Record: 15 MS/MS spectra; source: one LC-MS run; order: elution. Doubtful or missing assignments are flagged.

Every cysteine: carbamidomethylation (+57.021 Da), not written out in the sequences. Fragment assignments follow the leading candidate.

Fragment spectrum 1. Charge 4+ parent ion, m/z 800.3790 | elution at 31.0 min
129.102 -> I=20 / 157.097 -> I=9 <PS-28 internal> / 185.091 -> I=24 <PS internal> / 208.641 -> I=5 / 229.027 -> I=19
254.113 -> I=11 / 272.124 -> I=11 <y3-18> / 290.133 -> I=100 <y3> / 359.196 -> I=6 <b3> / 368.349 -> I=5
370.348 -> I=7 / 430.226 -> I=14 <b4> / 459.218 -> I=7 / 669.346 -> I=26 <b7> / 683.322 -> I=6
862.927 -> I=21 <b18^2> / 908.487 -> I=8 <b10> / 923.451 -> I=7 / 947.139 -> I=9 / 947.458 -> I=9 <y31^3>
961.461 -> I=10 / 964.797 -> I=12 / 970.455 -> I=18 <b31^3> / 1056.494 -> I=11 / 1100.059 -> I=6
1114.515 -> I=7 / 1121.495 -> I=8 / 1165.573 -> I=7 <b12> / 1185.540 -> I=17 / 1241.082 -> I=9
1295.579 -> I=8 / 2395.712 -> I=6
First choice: KTEAPAAPAAQETKSDGAPASDSKPGSSEAAPSS
Estimated probability: 60%

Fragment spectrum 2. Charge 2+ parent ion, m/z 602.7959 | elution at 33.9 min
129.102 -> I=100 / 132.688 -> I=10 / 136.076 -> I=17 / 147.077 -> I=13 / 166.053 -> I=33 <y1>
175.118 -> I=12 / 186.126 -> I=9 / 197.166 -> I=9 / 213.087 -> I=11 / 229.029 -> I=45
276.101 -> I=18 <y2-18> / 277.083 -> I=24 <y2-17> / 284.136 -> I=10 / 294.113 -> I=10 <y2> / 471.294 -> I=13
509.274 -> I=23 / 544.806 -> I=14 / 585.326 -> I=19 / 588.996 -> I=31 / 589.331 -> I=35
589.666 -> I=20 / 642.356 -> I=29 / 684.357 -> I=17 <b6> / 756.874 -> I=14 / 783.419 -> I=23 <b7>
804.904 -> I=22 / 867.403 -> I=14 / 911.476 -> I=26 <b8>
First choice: KPDTIEVQQM(ox)
Estimated probability: 90%

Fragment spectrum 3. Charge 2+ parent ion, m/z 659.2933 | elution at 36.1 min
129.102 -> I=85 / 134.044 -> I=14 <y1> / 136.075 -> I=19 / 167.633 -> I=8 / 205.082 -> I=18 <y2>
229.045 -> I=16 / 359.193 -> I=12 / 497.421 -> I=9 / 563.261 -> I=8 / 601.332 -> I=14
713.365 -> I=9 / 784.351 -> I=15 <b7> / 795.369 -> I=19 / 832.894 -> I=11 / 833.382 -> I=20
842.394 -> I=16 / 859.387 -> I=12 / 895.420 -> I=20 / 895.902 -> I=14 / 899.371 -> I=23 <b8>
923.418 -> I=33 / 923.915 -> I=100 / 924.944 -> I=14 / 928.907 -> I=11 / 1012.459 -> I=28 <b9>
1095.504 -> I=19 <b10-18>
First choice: KEGNPEEDLTAD
Estimated probability: 90%

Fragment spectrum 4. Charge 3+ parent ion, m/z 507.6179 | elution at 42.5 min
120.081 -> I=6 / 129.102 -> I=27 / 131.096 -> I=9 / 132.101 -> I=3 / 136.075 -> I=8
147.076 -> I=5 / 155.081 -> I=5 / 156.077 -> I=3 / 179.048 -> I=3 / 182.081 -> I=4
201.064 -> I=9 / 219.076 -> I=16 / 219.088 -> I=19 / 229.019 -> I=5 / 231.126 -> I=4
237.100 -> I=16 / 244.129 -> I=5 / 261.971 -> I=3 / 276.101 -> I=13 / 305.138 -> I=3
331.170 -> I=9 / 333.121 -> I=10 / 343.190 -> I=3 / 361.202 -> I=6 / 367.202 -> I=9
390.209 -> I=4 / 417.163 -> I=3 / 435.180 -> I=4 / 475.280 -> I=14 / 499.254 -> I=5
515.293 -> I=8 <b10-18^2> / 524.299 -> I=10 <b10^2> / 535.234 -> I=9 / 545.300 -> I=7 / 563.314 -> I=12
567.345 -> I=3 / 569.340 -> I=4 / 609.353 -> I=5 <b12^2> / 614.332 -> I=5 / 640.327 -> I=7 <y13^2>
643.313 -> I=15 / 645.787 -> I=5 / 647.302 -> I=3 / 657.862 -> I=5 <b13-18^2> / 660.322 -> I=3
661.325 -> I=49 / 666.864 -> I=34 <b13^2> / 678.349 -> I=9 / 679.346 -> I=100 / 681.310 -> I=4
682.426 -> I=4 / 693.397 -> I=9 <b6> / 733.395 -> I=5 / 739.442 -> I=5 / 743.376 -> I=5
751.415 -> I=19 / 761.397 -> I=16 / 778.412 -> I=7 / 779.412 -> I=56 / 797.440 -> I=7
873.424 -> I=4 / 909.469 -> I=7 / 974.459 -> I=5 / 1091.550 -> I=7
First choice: KIKGEHPGLSIGDVA
Estimated probability: 90%

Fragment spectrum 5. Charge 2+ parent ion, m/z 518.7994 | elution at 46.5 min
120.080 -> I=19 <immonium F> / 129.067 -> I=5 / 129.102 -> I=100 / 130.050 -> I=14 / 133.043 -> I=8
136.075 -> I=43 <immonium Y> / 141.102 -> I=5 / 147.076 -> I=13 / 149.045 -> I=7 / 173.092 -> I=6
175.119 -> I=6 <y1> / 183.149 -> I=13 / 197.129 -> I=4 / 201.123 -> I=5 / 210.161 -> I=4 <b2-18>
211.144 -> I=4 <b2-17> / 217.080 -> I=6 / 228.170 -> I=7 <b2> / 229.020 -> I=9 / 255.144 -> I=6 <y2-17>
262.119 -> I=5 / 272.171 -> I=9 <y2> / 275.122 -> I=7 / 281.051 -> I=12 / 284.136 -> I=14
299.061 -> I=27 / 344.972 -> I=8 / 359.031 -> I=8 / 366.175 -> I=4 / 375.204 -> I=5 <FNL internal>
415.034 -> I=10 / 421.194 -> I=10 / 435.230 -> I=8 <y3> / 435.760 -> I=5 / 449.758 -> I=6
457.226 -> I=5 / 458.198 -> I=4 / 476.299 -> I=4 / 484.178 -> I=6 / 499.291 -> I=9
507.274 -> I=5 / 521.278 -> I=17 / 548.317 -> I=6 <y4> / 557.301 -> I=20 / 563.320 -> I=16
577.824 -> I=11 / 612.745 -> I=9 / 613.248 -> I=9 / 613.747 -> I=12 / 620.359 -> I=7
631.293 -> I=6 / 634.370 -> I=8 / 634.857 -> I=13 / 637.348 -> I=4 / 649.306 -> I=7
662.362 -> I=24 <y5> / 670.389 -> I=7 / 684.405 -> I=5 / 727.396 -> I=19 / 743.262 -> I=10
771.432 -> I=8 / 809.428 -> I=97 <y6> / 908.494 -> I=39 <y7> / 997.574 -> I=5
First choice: KVFNLYPR
Estimated probability: 99%

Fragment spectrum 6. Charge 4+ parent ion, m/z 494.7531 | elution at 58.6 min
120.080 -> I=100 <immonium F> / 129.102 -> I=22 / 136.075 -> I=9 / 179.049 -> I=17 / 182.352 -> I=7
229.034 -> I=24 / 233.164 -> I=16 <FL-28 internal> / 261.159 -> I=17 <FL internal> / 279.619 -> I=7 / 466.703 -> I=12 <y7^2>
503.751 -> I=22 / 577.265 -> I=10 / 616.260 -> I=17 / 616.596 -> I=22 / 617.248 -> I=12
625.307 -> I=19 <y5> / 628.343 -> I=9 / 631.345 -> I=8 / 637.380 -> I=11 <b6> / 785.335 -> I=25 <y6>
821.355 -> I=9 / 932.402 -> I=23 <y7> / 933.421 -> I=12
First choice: KRPPSAFFLFCSEHRP
Estimated probability: 90%

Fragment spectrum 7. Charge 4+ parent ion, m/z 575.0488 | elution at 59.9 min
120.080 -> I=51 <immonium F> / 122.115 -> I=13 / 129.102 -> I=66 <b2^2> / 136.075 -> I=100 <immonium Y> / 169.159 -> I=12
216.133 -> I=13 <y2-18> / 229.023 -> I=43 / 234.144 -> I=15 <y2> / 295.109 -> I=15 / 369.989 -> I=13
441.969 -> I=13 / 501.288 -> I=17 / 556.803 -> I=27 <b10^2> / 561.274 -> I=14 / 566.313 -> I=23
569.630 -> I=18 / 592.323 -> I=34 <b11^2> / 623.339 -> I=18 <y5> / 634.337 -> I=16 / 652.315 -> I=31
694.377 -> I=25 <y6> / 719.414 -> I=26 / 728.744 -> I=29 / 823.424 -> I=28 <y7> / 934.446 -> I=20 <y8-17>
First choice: KKGIVDQSQQAYQEAFEISK
Estimated probability: 90%

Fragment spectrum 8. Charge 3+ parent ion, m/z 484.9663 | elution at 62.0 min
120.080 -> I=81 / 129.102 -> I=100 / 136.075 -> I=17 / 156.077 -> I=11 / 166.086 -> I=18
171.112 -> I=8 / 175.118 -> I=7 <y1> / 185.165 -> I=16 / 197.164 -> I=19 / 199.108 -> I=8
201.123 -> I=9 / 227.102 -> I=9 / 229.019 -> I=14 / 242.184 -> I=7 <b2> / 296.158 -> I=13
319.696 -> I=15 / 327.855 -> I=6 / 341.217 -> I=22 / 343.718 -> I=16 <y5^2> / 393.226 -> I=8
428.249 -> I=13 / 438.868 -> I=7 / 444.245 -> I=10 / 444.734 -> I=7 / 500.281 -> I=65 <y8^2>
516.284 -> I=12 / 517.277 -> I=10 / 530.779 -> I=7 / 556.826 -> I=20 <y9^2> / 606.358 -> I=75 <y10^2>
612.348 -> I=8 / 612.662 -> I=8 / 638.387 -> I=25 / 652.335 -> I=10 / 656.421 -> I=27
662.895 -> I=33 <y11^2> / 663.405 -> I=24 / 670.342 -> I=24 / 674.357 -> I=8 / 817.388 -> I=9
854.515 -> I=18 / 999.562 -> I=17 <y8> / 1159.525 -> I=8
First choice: KIVIPTDLERLR
Estimated probability: 99%
Probably co-isolated: KESVPEFPLSPPK (3+), giving 341.217 = y3; 428.249 = y4; 444.245 = b4; 638.387 = y6; 670.342 = b6

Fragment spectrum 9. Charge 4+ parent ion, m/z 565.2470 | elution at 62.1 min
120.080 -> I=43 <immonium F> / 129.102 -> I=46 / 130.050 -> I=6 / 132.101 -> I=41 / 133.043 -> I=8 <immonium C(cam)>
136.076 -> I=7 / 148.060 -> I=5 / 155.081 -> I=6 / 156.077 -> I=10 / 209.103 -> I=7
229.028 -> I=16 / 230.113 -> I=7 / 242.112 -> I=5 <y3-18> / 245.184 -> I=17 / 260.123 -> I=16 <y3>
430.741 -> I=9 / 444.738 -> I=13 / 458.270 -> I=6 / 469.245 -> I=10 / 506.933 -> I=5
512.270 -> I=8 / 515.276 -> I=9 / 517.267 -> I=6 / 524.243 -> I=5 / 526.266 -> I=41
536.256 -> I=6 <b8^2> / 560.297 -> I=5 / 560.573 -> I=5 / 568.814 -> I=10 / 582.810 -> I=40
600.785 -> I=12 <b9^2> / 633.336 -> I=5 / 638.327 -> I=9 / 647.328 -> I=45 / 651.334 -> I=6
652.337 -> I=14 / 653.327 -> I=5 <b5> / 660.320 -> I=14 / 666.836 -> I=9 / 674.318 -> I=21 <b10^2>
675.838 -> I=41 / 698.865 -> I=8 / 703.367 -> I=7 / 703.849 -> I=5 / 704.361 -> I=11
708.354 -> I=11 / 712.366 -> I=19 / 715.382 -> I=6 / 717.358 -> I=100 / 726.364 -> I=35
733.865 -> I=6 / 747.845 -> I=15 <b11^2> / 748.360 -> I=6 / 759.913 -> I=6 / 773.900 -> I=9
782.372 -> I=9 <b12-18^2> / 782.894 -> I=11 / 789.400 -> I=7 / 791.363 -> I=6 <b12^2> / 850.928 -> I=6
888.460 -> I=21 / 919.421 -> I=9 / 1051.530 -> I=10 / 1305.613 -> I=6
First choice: KINHCRFDEFFSEGCAPGS
Estimated probability: 90%

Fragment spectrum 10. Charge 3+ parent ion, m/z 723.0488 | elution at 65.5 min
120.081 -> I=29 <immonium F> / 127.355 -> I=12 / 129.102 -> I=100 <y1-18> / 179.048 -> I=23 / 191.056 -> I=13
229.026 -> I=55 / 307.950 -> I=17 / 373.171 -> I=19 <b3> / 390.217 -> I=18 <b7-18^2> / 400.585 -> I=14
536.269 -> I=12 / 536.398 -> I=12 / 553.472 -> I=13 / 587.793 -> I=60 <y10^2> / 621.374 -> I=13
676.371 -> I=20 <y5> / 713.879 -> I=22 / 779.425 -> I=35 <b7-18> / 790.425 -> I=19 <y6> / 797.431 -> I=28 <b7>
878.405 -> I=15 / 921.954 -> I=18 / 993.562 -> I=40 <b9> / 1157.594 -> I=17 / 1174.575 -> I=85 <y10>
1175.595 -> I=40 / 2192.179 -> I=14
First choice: KEDPLLTPVPASENPFREK
Estimated probability: 90%

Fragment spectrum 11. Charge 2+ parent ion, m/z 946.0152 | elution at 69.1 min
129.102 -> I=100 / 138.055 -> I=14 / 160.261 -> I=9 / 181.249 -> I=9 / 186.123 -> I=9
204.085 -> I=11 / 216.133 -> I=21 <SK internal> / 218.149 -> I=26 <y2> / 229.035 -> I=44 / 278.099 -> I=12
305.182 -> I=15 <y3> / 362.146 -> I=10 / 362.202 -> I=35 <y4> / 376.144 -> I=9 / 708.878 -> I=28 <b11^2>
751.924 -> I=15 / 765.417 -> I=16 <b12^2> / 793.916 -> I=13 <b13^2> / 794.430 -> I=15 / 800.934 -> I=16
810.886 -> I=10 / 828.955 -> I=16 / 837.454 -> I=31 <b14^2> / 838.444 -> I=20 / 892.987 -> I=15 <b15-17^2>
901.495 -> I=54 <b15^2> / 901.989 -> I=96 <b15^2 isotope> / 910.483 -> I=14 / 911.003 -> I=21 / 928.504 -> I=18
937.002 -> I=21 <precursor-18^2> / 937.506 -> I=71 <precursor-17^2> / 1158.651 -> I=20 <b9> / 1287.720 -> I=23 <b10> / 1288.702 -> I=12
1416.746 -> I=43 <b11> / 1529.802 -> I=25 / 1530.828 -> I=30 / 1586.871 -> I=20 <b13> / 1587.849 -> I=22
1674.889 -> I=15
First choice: KYNQLLRIEEELGSKA
Estimated probability: 90%

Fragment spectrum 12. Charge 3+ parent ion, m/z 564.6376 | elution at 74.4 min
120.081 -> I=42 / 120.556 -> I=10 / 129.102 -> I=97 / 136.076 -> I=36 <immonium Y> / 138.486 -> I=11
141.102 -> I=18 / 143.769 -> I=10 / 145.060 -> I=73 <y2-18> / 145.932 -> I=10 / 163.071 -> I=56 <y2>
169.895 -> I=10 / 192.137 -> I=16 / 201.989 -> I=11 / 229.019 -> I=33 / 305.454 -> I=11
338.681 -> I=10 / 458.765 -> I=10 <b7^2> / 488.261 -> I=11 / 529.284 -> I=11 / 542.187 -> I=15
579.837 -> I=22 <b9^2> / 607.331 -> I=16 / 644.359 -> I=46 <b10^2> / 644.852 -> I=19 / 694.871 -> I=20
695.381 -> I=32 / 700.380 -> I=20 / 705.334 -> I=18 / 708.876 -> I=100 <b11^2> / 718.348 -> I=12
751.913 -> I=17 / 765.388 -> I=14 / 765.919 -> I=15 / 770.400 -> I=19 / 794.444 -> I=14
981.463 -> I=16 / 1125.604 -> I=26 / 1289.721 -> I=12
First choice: KYNQLLRIEEELGS
Estimated probability: 90%

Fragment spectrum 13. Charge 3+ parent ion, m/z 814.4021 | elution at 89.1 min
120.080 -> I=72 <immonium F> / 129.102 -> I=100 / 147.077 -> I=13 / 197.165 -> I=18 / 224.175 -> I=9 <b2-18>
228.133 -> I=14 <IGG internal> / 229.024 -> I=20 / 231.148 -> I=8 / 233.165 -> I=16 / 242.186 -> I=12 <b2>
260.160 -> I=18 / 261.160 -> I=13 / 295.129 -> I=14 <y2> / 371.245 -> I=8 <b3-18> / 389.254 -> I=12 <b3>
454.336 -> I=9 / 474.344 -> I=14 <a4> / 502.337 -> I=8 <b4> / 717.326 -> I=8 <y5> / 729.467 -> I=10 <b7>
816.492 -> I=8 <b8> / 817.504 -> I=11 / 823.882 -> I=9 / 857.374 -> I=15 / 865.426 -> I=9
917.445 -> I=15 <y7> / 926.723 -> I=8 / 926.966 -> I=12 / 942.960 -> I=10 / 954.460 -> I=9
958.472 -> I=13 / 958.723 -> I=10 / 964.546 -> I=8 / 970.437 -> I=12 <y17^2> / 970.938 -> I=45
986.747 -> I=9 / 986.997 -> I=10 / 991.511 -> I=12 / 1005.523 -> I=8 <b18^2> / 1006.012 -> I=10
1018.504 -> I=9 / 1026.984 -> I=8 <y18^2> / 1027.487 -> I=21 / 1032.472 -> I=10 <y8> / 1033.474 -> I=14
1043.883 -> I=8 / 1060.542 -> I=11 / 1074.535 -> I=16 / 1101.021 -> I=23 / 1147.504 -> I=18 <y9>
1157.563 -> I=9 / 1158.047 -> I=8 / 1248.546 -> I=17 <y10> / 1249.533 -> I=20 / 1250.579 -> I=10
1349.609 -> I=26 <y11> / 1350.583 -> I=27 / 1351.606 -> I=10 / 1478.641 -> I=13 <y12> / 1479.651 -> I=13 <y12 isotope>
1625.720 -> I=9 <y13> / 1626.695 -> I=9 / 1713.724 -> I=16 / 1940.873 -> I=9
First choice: KLFIGGLSFETTDDSLREHFE
Estimated probability: 99%

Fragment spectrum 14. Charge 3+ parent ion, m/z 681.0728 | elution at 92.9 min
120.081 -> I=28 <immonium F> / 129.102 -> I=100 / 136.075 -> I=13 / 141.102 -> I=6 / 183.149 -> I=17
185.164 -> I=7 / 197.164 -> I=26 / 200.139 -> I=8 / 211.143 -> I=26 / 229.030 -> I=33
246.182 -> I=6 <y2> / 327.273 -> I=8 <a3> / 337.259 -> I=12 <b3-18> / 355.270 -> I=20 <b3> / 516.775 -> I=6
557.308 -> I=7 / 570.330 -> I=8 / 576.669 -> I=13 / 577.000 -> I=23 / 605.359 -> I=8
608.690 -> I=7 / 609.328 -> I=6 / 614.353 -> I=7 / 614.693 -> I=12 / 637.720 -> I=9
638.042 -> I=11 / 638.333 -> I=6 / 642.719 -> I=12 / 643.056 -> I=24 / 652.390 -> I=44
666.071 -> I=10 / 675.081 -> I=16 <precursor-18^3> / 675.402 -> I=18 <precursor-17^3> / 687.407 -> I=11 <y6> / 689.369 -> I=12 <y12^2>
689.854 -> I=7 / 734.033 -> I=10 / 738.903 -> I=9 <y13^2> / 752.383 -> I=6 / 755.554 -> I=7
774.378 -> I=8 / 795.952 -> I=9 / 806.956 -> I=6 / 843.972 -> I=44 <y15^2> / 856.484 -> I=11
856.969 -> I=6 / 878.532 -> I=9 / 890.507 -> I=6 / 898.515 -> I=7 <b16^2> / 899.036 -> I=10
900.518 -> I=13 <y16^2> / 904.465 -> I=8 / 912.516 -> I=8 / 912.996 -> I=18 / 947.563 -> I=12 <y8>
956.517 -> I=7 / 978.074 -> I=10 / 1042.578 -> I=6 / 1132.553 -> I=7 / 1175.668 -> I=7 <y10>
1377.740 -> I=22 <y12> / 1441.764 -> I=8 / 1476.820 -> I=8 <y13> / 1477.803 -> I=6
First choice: KLLPLVSDEVFIRDVAKV
Estimated probability: 90%

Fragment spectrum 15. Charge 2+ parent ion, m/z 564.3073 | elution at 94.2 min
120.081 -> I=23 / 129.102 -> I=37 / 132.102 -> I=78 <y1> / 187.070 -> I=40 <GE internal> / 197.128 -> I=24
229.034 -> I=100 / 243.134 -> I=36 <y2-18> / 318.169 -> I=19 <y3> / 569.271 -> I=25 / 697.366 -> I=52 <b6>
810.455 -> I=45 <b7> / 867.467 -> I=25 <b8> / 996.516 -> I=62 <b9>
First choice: KGPDWILGEI
Estimated probability: 90%

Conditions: Sampled organism(s): Homo sapiens. Recorded for this sample: material: frontal cortex; clinical group: Alzheimer's disease. Peptides were produced with Lys-N as the protease. Acquired on Orbitrap Eclipse with HCD.